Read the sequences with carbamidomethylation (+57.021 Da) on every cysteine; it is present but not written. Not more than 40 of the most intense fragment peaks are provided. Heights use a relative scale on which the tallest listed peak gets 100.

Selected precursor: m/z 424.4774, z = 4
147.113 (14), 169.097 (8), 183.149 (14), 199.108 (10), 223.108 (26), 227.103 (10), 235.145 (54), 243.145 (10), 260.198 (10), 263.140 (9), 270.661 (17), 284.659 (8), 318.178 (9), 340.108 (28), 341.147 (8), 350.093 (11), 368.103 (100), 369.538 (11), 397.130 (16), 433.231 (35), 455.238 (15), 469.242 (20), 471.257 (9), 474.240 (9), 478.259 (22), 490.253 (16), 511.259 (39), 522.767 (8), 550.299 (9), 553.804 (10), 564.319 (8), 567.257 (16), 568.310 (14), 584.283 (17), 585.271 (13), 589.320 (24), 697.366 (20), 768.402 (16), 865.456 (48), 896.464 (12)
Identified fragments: 147.113 [y1], 318.178 [y3], 455.238 [y4], 584.283 [y5], 697.366 [y6], 768.402 [y7], 865.456 [y8], 433.231 [y8^2], 478.259 [y13^3], 263.140 [b2], 567.257 [y5-NH3], 585.271 [b5-H2O], 235.145 [a2], 341.147 [PEN internal], 469.242 [PENK internal], 471.257 [ENKV internal], 568.310 [PENKV internal]
What it could be: {"VYPENKVPALEHNGK": 0.99}
Mods: none
Formula: C76H119N21O23
Backbone bonds with an ion: 8 of 14
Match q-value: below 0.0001
Observed mass: 1693.880 Da
Order taken from the database: V1-Y2, P3-V7, N13-G14

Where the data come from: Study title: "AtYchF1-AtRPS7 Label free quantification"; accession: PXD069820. The biological source of the sample is Arabidopsis thaliana. Label-free proteomics of Arabidopsis seedlings overexpressing AtYchF1 or AtRPS7 in their respective knockdown mutant backgrounds. Lines expressing interaction-deficient mutant forms are included to assess the functional significance of the YchF1–RPS7 interaction, with Columbia wild type as a control. Sample details: material: whole seedlings; time: 11 days old. Digestion enzyme: trypsin. Precursors were fragmented using HCD; instrument: Orbitrap Fusion Lumos.